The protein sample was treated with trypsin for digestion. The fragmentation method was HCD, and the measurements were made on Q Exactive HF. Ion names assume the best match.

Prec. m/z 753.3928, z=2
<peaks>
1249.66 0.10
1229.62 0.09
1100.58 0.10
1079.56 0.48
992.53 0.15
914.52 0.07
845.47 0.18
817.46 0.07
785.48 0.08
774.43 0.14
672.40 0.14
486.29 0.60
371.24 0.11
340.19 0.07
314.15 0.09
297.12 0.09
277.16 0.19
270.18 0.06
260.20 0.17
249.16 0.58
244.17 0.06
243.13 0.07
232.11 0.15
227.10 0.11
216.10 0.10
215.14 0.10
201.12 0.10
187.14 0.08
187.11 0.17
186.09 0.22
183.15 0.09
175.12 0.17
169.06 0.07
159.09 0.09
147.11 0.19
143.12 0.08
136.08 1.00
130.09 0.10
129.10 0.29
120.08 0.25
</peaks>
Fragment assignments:
120.08  immonium F
169.06  b2-NH3
175.12  y1
186.09  b2
297.12  b4-NH3
314.15  b4
371.24  y3
774.43  y6
845.47  y7
992.53  y8
1079.56  y9
1249.66  y11
Proposed peptides: {"ANAGISFAFQQPVR": "90%"}
Modified residues: none
Chemical formula: C68H104N20O19
Calculated monoisotopic mass: 1504.7787 Da
Backbone bonds with an ion: 9 of 13
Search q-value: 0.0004
Observed mass: 1504.771 Da
Residues the ladder does not order: A1-N2, F9-Q11, P12-V13